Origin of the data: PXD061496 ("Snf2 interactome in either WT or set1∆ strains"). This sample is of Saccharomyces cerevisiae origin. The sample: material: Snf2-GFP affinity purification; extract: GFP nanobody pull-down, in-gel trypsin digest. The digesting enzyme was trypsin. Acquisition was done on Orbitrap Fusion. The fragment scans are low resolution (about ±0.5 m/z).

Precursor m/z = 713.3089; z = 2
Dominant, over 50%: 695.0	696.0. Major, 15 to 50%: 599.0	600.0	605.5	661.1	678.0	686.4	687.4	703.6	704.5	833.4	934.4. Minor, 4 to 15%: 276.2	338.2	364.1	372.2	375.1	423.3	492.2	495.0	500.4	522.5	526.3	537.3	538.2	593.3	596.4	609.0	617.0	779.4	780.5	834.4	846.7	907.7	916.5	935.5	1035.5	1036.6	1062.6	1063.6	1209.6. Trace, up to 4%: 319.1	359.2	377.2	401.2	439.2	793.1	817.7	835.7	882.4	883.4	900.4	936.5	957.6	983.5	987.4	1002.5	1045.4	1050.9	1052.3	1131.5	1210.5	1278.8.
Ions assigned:
ion	m/z
y2	338.2
y3	439.2
y4	526.3
y5	686.4
y6	833.4
y7	934.4
y8	1062.6
y9	1209.6
y9 2+	605.5
b3	364.1
b4	492.2
b5	593.3
b7	900.4
b8	987.4
y7-H2O	916.5
y8-NH3	1045.4
y10-H2O 2+	661.1
b7-H2O	882.4
b7-NH3	883.4
precursor-H2O 2+	704.5
y6 isotope	834.4
y7 isotope	935.5
y9 isotope	1210.5
Match: SEFQTFC(cam)STYR (very high, 99%)
PTMs: carbamidomethylation on C7; Chemical formula: C62H88N16O21S; Calculated monoisotopic mass: 1424.6031 Da; Bond coverage: 8 of 10; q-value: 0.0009; Stretches of unproven order: S1-E2, Y10-R11